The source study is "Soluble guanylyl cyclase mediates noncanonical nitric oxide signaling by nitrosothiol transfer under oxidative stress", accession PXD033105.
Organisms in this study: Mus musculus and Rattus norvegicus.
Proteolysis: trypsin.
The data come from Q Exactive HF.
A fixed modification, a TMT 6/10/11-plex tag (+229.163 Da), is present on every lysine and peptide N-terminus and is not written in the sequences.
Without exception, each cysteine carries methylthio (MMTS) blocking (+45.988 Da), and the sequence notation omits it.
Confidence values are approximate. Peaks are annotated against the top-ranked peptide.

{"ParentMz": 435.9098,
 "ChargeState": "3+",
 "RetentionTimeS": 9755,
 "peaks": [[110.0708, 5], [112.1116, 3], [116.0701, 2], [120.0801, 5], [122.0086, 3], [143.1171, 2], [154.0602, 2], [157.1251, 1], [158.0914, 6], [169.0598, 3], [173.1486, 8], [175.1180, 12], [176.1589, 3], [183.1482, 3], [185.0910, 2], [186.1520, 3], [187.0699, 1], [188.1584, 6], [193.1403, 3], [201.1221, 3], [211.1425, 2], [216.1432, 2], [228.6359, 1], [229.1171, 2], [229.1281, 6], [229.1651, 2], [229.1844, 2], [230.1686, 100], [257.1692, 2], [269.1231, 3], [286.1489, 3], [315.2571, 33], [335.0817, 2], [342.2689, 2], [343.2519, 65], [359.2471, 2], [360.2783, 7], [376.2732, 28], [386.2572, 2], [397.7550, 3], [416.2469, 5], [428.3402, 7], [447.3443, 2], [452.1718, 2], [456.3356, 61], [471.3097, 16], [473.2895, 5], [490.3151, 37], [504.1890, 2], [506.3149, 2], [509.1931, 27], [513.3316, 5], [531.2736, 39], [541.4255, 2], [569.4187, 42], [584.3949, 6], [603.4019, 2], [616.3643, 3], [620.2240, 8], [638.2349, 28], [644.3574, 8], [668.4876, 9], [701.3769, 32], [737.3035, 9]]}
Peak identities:
- 158.0914: y1-NH3
- 169.0598: internal-EG-H2O
- 175.1180: y1
- 187.0699: internal-EG
- 201.1221: internal-VE-CO
- 229.1171: internal-VE
- 230.1686: tag ion
- 286.1489: y2-NH3
- 315.2571: a1
- 335.0817: internal-GCQ
- 343.2519: b1
- 428.3402: a2
- 452.1718: y3
- 456.3356: b2
- 509.1931: y4
- 541.4255: a3
- 569.4187: b3
- 620.2240: y5-H2O
- 638.2349: y5
- 668.4876: b4
- 737.3035: y6
Call: LIIVEGCQR
Certainty: 0.99
Modified residues: only the fixed ones
Calculated mass: 1304.7148 Da
Explained intensity: 61%
Bonds covered: 7 of 8
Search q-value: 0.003
Measured neutral mass: 1304.708 Da
Residues whose order the peaks leave open: C7-Q8